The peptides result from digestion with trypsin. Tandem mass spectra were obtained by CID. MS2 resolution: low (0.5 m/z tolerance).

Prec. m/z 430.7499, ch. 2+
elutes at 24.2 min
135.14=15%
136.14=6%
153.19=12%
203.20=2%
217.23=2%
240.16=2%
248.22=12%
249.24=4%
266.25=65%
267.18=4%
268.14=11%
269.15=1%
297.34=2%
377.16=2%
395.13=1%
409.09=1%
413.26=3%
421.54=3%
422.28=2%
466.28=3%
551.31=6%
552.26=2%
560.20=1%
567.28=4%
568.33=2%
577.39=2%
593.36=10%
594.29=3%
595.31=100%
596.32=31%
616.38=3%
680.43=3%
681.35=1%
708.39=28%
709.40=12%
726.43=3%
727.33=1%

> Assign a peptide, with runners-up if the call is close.
HQETVIK[+6.0201], very strong

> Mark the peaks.
y1-18 135.14, y1 153.19, y2-18 or b2-18 248.22, y2 266.25, y4 466.28, a5 567.28, y5 or b5 595.31, a6 680.43, b6 708.39, b6 isotope 709.40

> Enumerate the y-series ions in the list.
y1, y2 and y4.

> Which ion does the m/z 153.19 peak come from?
The peak at m/z 153.19 is the ion y1, which here means the last residue (K), charge 1+.

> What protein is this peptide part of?
DNA excision repair protein ERCC-6-like 2 (Ercc6l2, Q9JIM3), residues 468 to 474.